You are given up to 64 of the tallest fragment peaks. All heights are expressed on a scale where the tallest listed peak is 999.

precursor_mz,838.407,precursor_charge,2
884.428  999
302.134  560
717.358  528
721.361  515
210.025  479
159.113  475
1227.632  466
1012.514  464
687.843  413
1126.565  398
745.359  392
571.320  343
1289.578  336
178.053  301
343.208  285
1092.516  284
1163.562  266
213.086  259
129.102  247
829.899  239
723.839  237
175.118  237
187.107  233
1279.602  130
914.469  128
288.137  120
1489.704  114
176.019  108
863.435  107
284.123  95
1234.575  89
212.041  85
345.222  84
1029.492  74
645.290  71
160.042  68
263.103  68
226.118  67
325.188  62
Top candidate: SVDFTNKYYNTPAR [99%]
Elemental formula: C75H110N20O24
Calculated mass: 1674.8002 Da
Cleavages seen: 8 of 13
Organism: Pseudomonas aeruginosa
Precursor neutral mass: 1674.799 Da
Peak labels:
a2: 159.11
y1: 175.12
b2: 187.11
internal DF: 263.10
b3-18: 284.12
b3: 302.13
y3: 343.21
y11^2+: 687.84
y6: 721.36
y12^2+: 745.36
prec-17^2+: 829.90
y7: 884.43
y8: 1012.51
y9: 1126.57
y12: 1489.70

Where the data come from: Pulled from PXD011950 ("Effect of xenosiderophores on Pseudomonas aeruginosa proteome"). The sample analysed here came from Pseudomonas aeruginosa PAO1. The sample: strain: PAO1; material: cell lysate; medium: iron-starvation medium. Protein cleavage by trypsin. Which instrument? Q Exactive.